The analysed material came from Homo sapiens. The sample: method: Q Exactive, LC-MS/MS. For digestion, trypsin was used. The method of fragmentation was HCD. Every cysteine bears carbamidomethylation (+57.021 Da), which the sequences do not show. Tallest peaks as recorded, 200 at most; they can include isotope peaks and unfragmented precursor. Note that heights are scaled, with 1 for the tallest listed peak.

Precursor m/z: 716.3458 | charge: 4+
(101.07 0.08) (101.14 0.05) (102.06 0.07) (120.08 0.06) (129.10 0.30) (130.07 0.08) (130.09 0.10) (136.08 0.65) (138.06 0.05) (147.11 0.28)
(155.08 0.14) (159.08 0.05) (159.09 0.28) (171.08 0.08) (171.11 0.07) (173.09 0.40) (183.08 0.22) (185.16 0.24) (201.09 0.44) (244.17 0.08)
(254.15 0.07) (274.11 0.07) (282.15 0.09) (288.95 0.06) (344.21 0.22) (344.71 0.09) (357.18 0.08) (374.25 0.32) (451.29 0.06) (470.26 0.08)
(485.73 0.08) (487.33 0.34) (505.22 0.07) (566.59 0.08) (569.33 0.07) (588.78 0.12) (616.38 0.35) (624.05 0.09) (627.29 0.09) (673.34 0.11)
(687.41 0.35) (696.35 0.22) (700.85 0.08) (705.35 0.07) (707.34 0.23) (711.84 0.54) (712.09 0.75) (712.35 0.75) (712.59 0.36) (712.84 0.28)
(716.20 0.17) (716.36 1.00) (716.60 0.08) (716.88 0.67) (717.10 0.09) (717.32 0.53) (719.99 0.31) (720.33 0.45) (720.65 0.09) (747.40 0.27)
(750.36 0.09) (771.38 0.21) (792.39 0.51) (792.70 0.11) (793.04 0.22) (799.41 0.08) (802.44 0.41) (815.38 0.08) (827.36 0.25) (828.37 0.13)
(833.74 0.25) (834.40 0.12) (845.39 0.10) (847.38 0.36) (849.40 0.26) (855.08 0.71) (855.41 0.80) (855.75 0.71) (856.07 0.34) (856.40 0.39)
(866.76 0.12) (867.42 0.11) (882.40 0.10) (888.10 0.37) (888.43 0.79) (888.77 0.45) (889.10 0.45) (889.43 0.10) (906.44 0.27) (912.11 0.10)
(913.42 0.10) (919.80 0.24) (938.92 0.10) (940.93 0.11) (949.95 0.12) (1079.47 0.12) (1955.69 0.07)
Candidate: EAVSTPSRM(ox)AHRDQEWYDAEIARK 0.90
Modified residues: oxidation on M9
Theoretical neutral mass: 2861.3515 Da
Mass error: +0.9 ppm
Bond coverage: 9 of 23
Source protein: Coiled-coil domain-containing protein 50 (CCDC50, Q8IVM0)
Protein positions: 158-181
Organism: Homo sapiens
Observed mass: 2861.354 Da
Residues whose order the peaks leave open: E1-A2, S4-T5, P6-Y17, A22-R23
Labelled peaks: 147.11 is y1, 374.25 is y3, 487.33 is y4, 244.17 is y4²⁺, 616.38 is y5, 687.41 is y6, 344.21 is y6²⁺, 802.44 is y7, 792.39 is y19³⁺, 855.08 is y21³⁺, 888.10 is y22³⁺, 201.09 is b2, 792.70 is b20³⁺, 129.10 is y1-H2O, 130.09 is y1-NH3, 183.08 is b2-H2O, 282.15 is b3-H2O, 847.38 is b15-H2O²⁺, 940.93 is b16-NH3²⁺, 1079.47 is b18-H2O²⁺, 102.06 is a1, 173.09 is a2, 711.84 is prec-H2O⁴⁺, 712.09 is prec-NH3⁴⁺, 171.11 is internal AV, 101.07 is imm Q, 136.08 is imm Y, 159.09 is imm W, 344.71 is y6²⁺ M+1, 712.35 is prec-NH3⁴⁺ M+1, 855.41 is y21³⁺ M+1, 855.75 is y21³⁺ M+2, 888.43 is y22³⁺ M+1, 888.77 is y22³⁺ M+2, 889.10 is y22³⁺ M+3